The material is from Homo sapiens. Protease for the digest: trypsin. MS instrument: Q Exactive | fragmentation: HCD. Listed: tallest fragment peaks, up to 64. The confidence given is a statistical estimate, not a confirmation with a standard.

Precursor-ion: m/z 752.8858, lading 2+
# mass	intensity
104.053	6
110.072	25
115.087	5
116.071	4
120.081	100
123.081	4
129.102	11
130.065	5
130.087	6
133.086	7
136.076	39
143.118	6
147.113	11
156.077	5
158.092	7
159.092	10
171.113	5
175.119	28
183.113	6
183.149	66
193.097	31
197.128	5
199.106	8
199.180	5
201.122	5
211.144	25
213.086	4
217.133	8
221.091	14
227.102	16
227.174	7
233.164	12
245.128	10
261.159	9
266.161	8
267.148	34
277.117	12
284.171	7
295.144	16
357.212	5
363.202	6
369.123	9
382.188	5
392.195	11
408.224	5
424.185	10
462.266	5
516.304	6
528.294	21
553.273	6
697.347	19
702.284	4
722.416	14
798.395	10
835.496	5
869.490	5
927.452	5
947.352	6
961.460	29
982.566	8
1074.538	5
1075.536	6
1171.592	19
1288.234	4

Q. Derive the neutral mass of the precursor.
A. 1503.757 Da = 2 × (m/z − 1.00728).

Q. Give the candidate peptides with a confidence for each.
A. GYIPIYTPFFMR
How sure: confident

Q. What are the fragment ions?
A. imm. F at 120.08, imm. Y at 136.08, a_2 at 193.10, y_7 at 961.46, y_1 at 175.12, y_5 at 697.35, y_9 at 1171.59, b_2 at 221.09, internal PFF at 392.20, y_6 at 798.40, y_1-17 at 158.09, y_8 isotope at 1075.54, imm. M at 104.05, y_8 at 1074.54

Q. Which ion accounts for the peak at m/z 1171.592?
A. That peak, m/z 1171.592, is y_9: the last 9 residues (PIYTPFFMR), charge 1+.

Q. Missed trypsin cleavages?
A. No site was missed.

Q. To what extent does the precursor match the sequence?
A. Error -0.9 ppm vs. calculated m/z 752.8865.